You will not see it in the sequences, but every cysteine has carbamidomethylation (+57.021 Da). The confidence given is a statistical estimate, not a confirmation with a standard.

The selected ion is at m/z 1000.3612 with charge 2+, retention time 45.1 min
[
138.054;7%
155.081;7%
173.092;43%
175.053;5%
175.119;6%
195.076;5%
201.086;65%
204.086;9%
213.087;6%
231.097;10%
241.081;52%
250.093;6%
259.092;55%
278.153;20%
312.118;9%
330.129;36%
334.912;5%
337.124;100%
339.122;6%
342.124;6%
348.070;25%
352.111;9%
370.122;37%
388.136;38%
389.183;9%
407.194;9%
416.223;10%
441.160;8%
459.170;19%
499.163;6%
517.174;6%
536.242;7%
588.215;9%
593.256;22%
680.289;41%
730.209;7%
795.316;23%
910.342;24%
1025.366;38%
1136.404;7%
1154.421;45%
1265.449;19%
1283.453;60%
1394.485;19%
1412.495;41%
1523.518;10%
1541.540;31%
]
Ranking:
#1 AEEEEEEEDDDSGEEMK (very high)
Chemical formula: C76H114N18O43S | Precursor error: +3.5 ppm | Cleavages seen: 14 of 16 | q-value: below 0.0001 | Observed mass: 1998.708 Da | Residues the ladder does not order: A1-E2, M16-K17
Fragment ions:
173.092 a2
201.086 b2
231.097 internal EE-28
241.081 internal EE-18
259.092 internal EE
278.153 y2
312.118 b3-18
330.129 b3
370.122 internal EEE-18
388.136 internal EEE
389.183 y3-18
407.194 y3
441.160 b4-18
459.170 b4
517.174 internal EEEE
536.242 y4
588.215 b5
593.256 y5
680.289 y6
795.316 y7
910.342 y8
1025.366 y9
1136.404 y10-18
1154.421 y10
1265.449 y11-18
1283.453 y11
1394.485 y12-18
1412.495 y12
1523.518 y13-18
1541.540 y13

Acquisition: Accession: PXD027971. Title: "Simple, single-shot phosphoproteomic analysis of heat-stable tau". Organisms in this study: Macaca mulatta and Rattus norvegicus. Experimental condition: material: dorsolateral prefrontal cortex; time: 15.5 years of age; age group: young; extract: heat-stable fraction, TiO2 phosphopeptide enrichment. The peptides come from proteins digested with trypsin. Source instrument: Q Exactive.